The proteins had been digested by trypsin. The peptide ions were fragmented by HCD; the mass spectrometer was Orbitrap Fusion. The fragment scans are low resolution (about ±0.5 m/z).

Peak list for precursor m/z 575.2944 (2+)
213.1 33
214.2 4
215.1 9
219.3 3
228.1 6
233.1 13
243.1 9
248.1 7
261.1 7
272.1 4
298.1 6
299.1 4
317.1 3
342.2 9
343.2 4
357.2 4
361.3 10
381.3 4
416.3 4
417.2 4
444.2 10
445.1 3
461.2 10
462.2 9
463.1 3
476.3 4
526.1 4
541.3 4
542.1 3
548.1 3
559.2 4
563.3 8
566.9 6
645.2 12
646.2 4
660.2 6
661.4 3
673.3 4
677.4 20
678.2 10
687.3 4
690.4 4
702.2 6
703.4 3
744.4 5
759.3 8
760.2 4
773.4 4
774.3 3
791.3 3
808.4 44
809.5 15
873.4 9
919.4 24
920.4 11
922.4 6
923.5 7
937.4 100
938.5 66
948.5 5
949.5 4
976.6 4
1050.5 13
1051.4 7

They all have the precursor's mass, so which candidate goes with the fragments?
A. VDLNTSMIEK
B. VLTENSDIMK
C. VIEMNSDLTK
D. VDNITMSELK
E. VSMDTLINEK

The answer is C.

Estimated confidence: secure
Matched peaks: [(213.1, "b2"), (248.1, "y2"), (342.2, "b3"), (361.3, "y3"), (476.3, "y4"), (563.3, "y5"), (677.4, "y6"), (678.2, "y6 13C"), (791.3, "y7-NH3"), (808.4, "y7"), (809.5, "y7 13C"), (919.4, "y8-H2O"), (937.4, "y8"), (938.5, "y8 13C"), (1050.5, "y9"), (1051.4, "y9 13C")]